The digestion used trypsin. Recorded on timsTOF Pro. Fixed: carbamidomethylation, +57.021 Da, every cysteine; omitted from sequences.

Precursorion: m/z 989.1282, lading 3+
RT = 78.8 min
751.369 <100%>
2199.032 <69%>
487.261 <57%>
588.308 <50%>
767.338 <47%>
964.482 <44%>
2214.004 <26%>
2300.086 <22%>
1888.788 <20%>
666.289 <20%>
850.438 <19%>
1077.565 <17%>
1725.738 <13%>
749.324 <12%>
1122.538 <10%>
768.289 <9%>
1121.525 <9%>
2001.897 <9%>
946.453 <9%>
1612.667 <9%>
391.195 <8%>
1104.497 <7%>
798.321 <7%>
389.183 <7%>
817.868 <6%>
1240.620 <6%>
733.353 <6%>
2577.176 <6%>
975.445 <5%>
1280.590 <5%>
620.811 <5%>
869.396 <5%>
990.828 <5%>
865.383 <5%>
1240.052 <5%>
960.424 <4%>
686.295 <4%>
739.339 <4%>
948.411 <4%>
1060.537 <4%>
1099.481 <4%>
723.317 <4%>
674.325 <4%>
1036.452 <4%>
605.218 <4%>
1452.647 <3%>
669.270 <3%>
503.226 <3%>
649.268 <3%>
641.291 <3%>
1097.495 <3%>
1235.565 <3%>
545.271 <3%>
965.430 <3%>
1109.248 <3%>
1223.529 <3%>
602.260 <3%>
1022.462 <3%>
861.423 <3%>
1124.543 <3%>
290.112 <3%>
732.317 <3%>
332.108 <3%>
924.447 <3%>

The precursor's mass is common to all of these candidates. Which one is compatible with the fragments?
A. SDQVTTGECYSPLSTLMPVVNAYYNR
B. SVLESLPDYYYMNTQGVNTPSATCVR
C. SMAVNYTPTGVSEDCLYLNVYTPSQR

C, which is SMAVNYTPTGVSEDCLYLNVYTPSQR.

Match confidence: very strong
Fragment annotation:
m/z 290.112: b3
m/z 332.108: internal SED
m/z 389.183: b4
m/z 391.195: internal YLN
m/z 487.261: y4
m/z 503.226: b5
m/z 588.308: y5
m/z 620.811: y10++
m/z 649.268: b6-NH3
m/z 666.289: b6
m/z 733.353: y6-H2O
m/z 739.339: a7
m/z 749.324: b7-H2O
m/z 751.369: y6
m/z 767.338: b7
m/z 850.438: y7
m/z 948.411: b9-NH3
m/z 964.482: y8
m/z 965.430: b9
m/z 1022.462: b10
m/z 1060.537: y9-NH3
m/z 1077.565: y9
m/z 1104.497: b11-NH3
m/z 1121.525: b11
m/z 1122.538: b11 M+1
m/z 1240.620: y10
m/z 1280.590: y22-NH3++
m/z 1612.667: b15
m/z 1725.738: b16
m/z 1888.788: b17
m/z 2001.897: b18
m/z 2199.032: y19
m/z 2300.086: y20
m/z 2577.176: y22